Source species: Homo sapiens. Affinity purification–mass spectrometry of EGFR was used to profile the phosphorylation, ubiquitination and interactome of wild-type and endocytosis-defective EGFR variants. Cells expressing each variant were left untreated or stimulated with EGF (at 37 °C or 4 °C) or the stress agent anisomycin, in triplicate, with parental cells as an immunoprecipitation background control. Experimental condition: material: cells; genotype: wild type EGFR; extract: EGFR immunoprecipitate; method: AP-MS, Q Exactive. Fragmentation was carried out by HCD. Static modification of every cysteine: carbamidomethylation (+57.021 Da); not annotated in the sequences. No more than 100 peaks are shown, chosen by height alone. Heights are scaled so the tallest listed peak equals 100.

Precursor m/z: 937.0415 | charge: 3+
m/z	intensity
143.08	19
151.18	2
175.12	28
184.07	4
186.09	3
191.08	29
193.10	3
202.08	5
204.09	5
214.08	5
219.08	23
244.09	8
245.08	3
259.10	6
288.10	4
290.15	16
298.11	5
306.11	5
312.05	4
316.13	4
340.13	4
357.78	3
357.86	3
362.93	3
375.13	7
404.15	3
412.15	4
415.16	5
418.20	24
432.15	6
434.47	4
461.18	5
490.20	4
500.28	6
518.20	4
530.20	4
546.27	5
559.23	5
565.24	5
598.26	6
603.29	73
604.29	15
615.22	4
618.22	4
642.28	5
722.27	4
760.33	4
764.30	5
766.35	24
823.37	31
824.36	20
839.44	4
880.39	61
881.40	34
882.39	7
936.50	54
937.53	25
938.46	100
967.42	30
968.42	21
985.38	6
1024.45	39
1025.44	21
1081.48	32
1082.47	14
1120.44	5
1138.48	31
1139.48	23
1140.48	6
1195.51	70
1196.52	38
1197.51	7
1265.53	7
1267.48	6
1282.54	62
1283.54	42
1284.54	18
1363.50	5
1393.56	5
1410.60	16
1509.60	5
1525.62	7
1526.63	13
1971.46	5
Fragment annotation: y1+ +R 175.12, y2+ +D 290.15, y3+ +Q 418.20, y4+ +Q 546.27, y5+ +G 603.29, y6+ +Y 766.35, y7+ +G 823.37, y8+ +G 880.39, y9+ +S 967.42, y10+ +G 1024.45, y11+ +G 1081.48, y12+ +G 1138.48, y13+ +G 1195.51, y13++ 598.26, y14+ +S 1282.54, y15+ +Q 1410.60, y16+ +D 1525.62, b2+ +SM 219.08, b3+ +S 306.11, b12+ 985.38, y14-NH3+ 1265.53, y15-NH3+ 1393.56, b3-H2O+ 288.10, b4-H2O+ 375.13, b5-H2O+ 432.15, b15-NH3+ 1267.48, a2+ 191.08, internal SGG-H2O 184.07, internal GQ 186.09, internal SGG 202.08, internal QD 244.09, internal SGGG 259.10, internal GNQD 415.16, y5+ iso1 604.29, y8+ iso1 881.40, y8+ iso2 882.39, y9+ iso1 968.42, y10+ iso1 1025.44, y11+ iso1 1082.47, y12+ iso1 1139.48, y12+ iso2 1140.48, y13+ iso1 1196.52, y14+ iso1 1283.54, y14+ iso2 1284.54
Sequence: SMSSGGGSGGGYGNQDQSGGGGSGGYGQQDR - 99%
PTMs: none; Chemical formula: C107H161N39O49S; Monoisotopic mass: 2808.1026 Da; Bonds covered: 19 of 30; Observed mass: 2808.103 Da; Residues the ladder does not order: S1-M2, S4-Y12, G13-Q15